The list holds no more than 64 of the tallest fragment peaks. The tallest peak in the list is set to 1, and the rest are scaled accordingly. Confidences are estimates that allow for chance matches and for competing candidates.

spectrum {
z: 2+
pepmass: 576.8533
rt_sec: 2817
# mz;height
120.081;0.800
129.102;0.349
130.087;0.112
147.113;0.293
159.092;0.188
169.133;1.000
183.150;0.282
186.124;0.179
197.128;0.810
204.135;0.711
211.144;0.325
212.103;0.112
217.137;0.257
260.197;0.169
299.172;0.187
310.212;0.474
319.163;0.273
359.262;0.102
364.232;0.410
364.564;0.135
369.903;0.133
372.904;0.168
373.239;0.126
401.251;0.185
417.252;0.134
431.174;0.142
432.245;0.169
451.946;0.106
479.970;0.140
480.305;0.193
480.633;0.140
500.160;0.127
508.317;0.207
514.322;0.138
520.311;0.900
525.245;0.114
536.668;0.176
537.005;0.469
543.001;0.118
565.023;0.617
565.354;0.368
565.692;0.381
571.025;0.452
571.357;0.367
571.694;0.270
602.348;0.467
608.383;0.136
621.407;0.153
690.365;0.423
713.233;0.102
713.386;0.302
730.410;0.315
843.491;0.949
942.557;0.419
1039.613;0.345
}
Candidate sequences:
#1 IPVLQGLLDGK (99%)
Error: +0.6 ppm
Intensity explained: 42%
Bonds covered: 10 of 10
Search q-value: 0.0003
From protein: Cyclic di-GMP-binding protein (bcsB, Q8X5L8)
Taxon: Escherichia coli
Measured neutral mass: 1151.692 Da
Order not fixed by the main ion series: none
Identified fragments:
* 147.113 = y1
* 204.135 = y2
* 319.163 = y3
* 432.245 = y4
* 602.348 = y6
* 730.410 = y7
* 843.491 = y8
* 942.557 = y9
* 1039.613 = y10
* 520.311 = y10(2+)
* 211.144 = b2
* 310.212 = b3
* 608.383 = b6
* 129.102 = y1-H2O
* 130.087 = y1-NH3
* 186.124 = y2-H2O
* 713.386 = y7-NH3
* 183.150 = a2
* 299.172 = LQG internal

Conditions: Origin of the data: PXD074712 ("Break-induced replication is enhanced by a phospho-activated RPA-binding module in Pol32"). The study's record names Escherichia coli and Saccharomyces cerevisiae. Conditions of this sample: material: recombinant Trx-Pol32 RBM (aa 248-264) fusion protein expressed in E. coli; treatment: in vitro kinase reaction with TAP-tagged Cdc7. Proteolytic enzyme: trypsin. Measured on Orbitrap Exploris 480 (HCD).